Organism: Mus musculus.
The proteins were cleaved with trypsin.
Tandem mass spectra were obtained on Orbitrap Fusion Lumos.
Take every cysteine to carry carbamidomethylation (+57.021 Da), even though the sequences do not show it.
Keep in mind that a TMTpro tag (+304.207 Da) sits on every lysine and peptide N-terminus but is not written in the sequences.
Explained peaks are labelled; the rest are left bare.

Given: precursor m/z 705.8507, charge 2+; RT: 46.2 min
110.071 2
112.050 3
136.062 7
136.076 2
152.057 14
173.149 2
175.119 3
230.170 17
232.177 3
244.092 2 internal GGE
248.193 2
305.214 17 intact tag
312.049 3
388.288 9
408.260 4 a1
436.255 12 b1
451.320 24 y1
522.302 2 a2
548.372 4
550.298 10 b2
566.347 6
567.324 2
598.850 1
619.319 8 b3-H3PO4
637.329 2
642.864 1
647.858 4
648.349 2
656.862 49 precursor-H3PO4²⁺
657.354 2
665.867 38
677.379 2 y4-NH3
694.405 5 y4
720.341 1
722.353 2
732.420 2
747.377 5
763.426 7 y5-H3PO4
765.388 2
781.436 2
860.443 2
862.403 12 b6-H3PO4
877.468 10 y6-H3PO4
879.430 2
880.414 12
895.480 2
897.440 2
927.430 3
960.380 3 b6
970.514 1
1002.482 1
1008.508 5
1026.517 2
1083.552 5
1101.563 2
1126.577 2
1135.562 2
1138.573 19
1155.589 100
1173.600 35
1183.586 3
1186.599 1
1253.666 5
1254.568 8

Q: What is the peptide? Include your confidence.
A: MNS[Phospho]GGEK
Assignment confidence: 0.98
Other possibilities: n/a

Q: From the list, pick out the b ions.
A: b1, b2 and b6.

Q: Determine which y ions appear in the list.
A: y1 and y4.